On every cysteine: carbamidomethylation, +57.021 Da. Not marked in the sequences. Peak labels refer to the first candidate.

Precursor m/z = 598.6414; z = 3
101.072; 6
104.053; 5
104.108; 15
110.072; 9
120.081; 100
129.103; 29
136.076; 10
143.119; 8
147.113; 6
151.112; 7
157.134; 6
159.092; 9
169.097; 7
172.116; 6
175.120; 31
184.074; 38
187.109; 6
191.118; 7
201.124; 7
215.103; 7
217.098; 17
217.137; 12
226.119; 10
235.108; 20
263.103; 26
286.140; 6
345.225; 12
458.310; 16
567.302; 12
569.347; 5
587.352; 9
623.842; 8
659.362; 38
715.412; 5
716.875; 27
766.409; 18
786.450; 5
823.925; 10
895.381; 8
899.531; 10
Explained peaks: 175.120 (y1 +R), 345.225 (y3 +GI), 458.310 (y4 +L), 587.352 (y5 +E), 715.412 (y6 +Q), 786.450 (y7 +A), 899.531 (y8 +L), 567.302 (y10++ +PD(+21.98)), 623.842 (y11++ +L), 659.362 (y12++ +A), 716.875 (y13++ +D), 766.409 (y14++ +V), 823.925 (y15++ +D), 263.103 (b2 +FD), 895.381 (b8), 569.347 (y5-H2O), 235.108 (a2), 187.109 (int. DV-CO), 215.103 (int. DV), 286.140 (int. VDA), 101.072 (Imm-Q), 120.081 (Imm-F)
Peptide: FDVDALPDLAQELGIR with a sodium ion in place of a proton (+21.982 Da); the site is not settled
Confidence: 90%
From protein: Thioredoxin II (NCU06556, F5HBN4)
Species: Neurospora crassa
Precursor neutral mass: 1792.902 Da

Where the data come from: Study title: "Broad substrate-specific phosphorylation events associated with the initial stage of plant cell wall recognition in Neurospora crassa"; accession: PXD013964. The sample under study is from Neurospora crassa. Proteins were digested with trypsin. MS instrument: Q Exactive.